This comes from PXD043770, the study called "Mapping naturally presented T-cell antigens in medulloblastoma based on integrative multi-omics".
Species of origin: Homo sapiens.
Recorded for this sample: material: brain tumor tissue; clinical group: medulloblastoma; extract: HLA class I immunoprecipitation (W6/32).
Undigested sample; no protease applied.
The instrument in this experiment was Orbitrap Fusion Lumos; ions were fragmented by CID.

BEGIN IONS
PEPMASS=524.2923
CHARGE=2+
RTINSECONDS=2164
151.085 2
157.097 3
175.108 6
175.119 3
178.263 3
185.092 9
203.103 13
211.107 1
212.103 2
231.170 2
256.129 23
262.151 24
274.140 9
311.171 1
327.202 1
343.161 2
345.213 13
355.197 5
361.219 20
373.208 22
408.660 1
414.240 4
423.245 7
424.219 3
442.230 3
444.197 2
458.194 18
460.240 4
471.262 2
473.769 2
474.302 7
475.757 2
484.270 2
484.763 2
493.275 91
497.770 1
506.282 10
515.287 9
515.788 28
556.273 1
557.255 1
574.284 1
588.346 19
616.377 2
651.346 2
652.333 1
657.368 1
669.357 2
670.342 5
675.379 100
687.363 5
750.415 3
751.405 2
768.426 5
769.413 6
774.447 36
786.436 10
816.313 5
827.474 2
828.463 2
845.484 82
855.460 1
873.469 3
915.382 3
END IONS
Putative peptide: TTASAQLISR [0.75]
Peak assignments: 175.108 a2, 175.119 y1, 185.092 b2-H2O, 203.103 b2, 256.129 b3-H2O, 262.151 y2, 274.140 b3, 343.161 b4-H2O, 414.240 y8-H2O^2+, 423.245 y8^2+, 473.769 y9^2+, 515.287 p-H2O^2+, 616.377 y5, 768.426 b8-H2O, 769.413 b8-NH3, 774.447 y7, 786.436 b8, 827.474 y8-H2O, 828.463 y8-NH3, 845.484 y8, 855.460 b9-H2O, 873.469 b9